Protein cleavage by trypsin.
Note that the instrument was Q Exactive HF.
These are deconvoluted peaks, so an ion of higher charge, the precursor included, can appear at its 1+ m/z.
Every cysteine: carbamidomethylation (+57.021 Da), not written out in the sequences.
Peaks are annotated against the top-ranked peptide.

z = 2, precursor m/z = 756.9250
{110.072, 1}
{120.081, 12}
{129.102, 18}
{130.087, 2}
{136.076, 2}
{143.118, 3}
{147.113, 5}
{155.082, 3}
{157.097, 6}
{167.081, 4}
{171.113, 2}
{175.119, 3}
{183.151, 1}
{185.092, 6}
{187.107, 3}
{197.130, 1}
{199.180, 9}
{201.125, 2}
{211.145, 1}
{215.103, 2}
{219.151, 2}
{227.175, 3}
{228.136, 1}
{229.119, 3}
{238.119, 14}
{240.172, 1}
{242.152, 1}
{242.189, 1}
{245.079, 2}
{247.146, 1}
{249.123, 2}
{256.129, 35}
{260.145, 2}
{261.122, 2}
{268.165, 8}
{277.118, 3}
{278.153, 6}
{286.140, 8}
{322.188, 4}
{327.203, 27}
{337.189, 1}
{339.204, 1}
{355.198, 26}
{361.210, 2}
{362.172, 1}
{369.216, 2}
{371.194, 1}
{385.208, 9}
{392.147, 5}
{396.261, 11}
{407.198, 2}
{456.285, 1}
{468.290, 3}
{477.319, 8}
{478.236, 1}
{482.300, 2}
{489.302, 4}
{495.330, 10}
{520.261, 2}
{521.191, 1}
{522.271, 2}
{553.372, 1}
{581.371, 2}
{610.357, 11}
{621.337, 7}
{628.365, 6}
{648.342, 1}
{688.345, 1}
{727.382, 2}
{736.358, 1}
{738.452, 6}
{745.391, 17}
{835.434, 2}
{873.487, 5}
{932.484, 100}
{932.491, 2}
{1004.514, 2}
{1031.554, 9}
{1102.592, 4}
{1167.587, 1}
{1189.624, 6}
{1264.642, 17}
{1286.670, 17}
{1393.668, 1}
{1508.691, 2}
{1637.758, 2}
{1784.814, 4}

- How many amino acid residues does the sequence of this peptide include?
  Number of residues: 14.

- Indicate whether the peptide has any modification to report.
  No, nothing to report.

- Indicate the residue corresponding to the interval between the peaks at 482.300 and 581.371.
  Observed 99.071, residue mass 99.068, matched to valine (V).

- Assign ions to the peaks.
  175.12 y(1) +R
322.19 y(2) +F
522.27 y(4) +AE
621.34 y(5) +V
736.36 y(6) +D
835.43 y(7) +V
932.48 y(8) +P
1031.55 y(9) +V
1102.59 y(10) +A
1189.62 y(11) +S
1286.67 y(12) +P
227.18 b(2) +LL
482.30 b(5) +PSA
581.37 b(6) +V
199.18 a(2)
553.37 a(6)
238.12 internal PSA-18
256.13 internal PSA
268.17 internal AVP
286.14 internal DVA
355.20 internal PSAV
369.22 internal LPSA
385.21 internal VDVA
120.08 imm. F

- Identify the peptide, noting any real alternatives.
  LLPSAVPVDVAEFR
Conf.: secure, 99%
Other contenders: none close

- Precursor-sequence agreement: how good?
  Calculated m/z: 756.9247; error: +0.4 ppm.

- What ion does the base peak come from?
  The peak at m/z 932.484 is assigned to y(8), which represents the last 8 residues (PVDVAEFR), charge 1+.